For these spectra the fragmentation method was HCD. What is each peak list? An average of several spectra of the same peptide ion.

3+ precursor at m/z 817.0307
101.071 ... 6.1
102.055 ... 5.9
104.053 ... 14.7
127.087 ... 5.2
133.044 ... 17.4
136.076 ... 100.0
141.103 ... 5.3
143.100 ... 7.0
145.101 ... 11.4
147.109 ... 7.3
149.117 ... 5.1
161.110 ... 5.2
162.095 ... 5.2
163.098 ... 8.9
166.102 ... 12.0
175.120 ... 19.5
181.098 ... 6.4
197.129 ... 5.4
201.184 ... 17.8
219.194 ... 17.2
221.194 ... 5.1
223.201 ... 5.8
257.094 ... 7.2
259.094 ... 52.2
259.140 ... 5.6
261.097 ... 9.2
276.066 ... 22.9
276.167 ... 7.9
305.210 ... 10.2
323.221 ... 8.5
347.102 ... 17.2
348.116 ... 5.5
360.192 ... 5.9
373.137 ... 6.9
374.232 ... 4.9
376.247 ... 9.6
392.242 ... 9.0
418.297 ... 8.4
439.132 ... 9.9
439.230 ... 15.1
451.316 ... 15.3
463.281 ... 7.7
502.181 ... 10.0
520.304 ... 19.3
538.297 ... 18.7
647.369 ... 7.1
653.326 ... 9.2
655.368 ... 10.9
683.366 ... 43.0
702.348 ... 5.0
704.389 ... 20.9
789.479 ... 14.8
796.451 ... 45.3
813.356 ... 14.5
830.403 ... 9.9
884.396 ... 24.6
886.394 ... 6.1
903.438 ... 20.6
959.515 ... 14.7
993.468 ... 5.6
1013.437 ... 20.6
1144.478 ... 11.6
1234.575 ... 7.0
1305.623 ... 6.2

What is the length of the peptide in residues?
It has 18 residues.

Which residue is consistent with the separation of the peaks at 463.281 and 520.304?
The separation is 57.023, consistent with glycine (G) at residue mass 57.021.

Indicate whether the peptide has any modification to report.
Yes, it bears an iTRAQ 8-plex tag on the N-terminus, carbamidomethylation on C7 and carbamidomethylation on C13.

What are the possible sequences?
1. [+304.2054]-SAGYLYC[+57.0215]DAMEAC[+57.0215]DVYTR | 0.99

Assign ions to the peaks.
immonium Y at 136.076 | b5 at 796.451 | b4 at 683.366 | y7 at 884.396 | internal C[+57.0215]D at 276.066 | y8 at 1013.437 | y1 at 175.120 | b3 at 520.304 | y4 at 538.297 | immonium C(cam) at 133.044 | internal C[+57.0215]DA at 347.102 | y3 at 439.230 | b6 at 959.515 | immonium M at 104.053 | y6 at 813.356 | y9 at 1144.478 | a4 at 655.368 | whole tag at 305.210 | internal YC[+57.0215]D at 439.132 | y5 at 653.326 | b1 at 392.242 | y2 at 276.167 | b2 at 463.281 | b8 at 1234.575 | immonium E at 102.055 | y2-NH3 at 259.140

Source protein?
Glutaminase 1 (glsA1, P77454), residues 177 to 194.

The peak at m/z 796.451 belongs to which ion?
m/z: 796.451 | Ion: b5 | Description: the first 5 residues (SAGYL), charge 1+

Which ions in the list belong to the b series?
b1, b2, b3, b4, b5, b6 and b8.